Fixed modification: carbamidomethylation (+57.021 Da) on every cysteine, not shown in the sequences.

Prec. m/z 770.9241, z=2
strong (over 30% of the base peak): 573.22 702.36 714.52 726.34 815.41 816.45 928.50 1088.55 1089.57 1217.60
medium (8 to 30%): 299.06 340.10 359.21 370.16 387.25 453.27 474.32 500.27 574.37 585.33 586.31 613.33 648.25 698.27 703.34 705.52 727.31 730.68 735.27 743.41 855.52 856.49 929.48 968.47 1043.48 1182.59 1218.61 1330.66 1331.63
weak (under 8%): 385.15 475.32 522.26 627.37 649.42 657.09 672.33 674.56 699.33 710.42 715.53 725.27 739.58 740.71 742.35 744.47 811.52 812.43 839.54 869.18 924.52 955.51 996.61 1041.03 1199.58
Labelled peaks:
- 359.21: y3+
- 453.27: b4+
- 474.32: y4+
- 475.32: y4+ 13C
- 573.22: y5+
- 574.37: y5+ 13C
- 585.33: a5+
- 613.33: b5+
- 702.36: y6+
- 703.34: y6+ 13C
- 705.52: y12-H2O++
- 714.52: y12++
- 726.34: b6+
- 727.31: b6+ 13C
- 811.52: a7+
- 815.41: y7+
- 816.45: y7+ 13C
- 839.54: b7+
- 928.50: y8+
- 929.48: y8+ 13C
- 968.47: b8+
- 1088.55: y9+
- 1089.57: y9+ 13C
- 1182.59: b10+
- 1199.58: y10-H2O+
- 1217.60: y10+
- 1218.61: y10+ 13C
- 1330.66: y11+
- 1331.63: y11+ 13C
Candidate: LPLECILEVDALR
Confidence in the match: 99%
Mods: only the fixed ones | Monoisotopic mass: 1539.8331 Da | Matched intensity: 73% | From protein: Uncharacterized protein (TCDM_08956, V5BFM4) | Location: 138-150 | Protein's organism: Trypanosoma cruzi | Measured neutral mass: 1539.834 Da

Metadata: The sample derives from Trypanosoma cruzi Dm28c. Experimental condition: strain: Dm28c; treatment: pull-down bait TcSub2. Digestion: trypsin. The mass spectrometer was LTQ Orbitrap XL ETD. MS2 resolution: low (0.5 m/z tolerance).